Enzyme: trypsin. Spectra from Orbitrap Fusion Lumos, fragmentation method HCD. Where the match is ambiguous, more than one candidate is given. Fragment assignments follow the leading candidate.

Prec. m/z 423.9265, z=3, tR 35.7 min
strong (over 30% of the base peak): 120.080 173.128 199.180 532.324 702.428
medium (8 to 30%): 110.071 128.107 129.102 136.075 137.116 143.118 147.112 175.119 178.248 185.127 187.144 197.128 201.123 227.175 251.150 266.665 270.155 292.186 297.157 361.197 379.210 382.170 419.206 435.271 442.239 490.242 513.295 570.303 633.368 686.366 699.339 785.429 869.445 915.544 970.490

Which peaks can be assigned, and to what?
185.127 = y1+ +R[Label:13C(6)15N(4)]; 435.271 = y3+ +HI; 532.324 = y4+ +P; 266.665 = y4++; 702.428 = y6+ +GI; 915.544 = y9+ +GGV; 227.175 = b2+ +IL; 199.180 = a2+; 110.071 = Imm-H

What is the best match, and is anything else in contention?
ILQGGVGIPHIR[Label:13C(6)15N(4)] (prob. 99%)

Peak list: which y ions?
y1, y3, y4, y6 and y9.

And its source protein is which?
Casein kinase I isoform alpha (CSNK1A1, P48729), residues 66 to 77.

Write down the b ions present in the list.
b2.

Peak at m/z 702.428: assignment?
The m/z 702.428 peak is y6+, meaning the last 6 residues (GIPHIR), charge 1+.